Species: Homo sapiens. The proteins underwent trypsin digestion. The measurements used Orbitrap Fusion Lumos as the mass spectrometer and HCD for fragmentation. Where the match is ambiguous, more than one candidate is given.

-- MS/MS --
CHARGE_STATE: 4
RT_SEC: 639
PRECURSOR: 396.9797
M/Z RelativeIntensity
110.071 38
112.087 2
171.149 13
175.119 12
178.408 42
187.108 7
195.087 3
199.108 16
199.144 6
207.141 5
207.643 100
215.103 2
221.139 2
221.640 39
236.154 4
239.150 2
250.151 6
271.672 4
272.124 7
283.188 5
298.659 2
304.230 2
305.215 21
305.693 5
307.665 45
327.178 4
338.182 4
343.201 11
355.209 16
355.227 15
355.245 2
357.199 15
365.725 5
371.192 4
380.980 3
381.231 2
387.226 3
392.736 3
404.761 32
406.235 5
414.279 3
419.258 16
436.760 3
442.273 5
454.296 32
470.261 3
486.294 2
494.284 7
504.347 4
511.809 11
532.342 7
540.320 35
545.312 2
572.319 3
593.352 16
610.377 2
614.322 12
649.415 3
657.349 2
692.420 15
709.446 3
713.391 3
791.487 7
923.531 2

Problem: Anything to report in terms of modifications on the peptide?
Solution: Yes. The peptide carries the following: a TMTpro tag on the N-terminus and oxidation on M10.

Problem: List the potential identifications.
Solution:
1. (+304.21)-HGDVVVVRPM(+15.99)R [confident]

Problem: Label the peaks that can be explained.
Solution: {"175.119": "y1 +R", "387.226": "y6^2", "436.760": "y7^2 +V", "486.294": "y8^2 +V", "572.319": "y10^2 +GD", "442.273": "b1 +(+304.21)-H", "221.640": "b1^2", "250.151": "b2^2 +G", "614.322": "b3 +D", "307.665": "b3^2", "713.391": "b4 +V", "357.199": "b4^2", "355.209": "y3-CH4SO", "610.377": "y5-CH4SO", "657.349": "y5-NH3", "709.446": "y6-CH4SO", "355.227": "y6-CH4SO^2", "404.761": "y7-CH4SO^2", "454.296": "y8-CH4SO^2", "540.320": "y10-CH4SO^2", "298.659": "b3-H2O^2", "414.279": "a1", "380.980": "parent-CH4SO^4", "272.124": "int(GDV)", "355.245": "int(VVR)", "371.192": "int(GDVV)", "110.071": "imm. H", "112.087": "imm. R-NH3", "305.215": "intact tag", "381.231": "parent-CH4SO^4 M+1"}

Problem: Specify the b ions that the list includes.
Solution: b1, b2, b3 and b4.